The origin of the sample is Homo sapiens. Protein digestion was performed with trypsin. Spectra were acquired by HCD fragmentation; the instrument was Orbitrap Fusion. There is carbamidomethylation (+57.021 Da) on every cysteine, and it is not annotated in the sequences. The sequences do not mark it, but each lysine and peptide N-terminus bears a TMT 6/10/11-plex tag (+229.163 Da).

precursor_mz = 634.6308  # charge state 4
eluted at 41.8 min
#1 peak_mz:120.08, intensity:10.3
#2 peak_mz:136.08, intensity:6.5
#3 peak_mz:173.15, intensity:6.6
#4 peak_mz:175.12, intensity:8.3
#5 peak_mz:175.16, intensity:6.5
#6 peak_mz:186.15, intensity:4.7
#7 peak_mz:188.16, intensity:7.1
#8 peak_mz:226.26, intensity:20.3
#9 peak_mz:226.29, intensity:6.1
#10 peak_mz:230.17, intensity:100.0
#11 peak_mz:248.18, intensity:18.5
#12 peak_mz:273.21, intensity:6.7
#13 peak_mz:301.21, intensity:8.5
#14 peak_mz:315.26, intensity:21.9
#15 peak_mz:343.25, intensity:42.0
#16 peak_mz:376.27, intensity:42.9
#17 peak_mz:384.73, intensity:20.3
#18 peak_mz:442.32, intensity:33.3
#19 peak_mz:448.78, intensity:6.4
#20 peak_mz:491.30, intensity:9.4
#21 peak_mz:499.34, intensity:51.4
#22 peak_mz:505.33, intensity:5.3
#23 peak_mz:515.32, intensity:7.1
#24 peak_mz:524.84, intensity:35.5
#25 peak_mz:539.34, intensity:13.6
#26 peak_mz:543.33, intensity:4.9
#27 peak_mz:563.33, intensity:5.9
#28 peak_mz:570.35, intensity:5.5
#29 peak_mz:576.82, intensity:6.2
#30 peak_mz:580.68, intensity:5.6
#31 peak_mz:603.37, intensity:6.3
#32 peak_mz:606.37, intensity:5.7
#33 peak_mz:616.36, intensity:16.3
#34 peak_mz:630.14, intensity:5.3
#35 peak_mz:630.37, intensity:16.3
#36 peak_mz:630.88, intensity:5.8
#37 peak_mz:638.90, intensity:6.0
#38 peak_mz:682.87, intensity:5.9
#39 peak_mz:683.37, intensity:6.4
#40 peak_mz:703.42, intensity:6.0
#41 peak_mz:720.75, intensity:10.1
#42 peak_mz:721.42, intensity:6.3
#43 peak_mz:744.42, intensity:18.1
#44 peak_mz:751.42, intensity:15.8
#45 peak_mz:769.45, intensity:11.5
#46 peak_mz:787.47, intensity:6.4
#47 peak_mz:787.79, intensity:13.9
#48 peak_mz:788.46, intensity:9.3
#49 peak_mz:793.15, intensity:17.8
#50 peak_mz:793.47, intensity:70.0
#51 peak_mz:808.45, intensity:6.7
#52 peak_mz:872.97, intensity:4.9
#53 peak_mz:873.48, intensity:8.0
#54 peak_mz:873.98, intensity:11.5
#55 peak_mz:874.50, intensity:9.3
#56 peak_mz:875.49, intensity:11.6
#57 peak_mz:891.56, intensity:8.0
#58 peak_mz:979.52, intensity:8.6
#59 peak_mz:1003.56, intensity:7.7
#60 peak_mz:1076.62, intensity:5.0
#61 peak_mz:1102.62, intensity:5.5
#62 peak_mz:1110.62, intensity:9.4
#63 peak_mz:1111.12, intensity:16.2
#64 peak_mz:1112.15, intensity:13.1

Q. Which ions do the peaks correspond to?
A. 376.27 = y1; 491.30 = y2; 524.84 = y5^2; 638.90 = y7^2; 703.42 = y8^2; 301.21 = b1; 543.33 = b3; 515.32 = b5^2; 630.37 = b7^2; 744.42 = b9^2; 720.75 = b13^3; 273.21 = a1; 630.14 = p-18^4; 230.17 = whole tag

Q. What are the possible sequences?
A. AIEKETELDSLKDK [0.99]

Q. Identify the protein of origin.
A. Tax1-binding protein 1 (TAX1BP1, Q86VP1), residues 245 to 258.

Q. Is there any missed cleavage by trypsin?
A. Total missed: 2 (after K4 and K12).

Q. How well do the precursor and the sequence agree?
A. Calculated m/z: 634.6317; error: -1.5 ppm.

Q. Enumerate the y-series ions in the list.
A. y1, y2, y5, y7 and y8.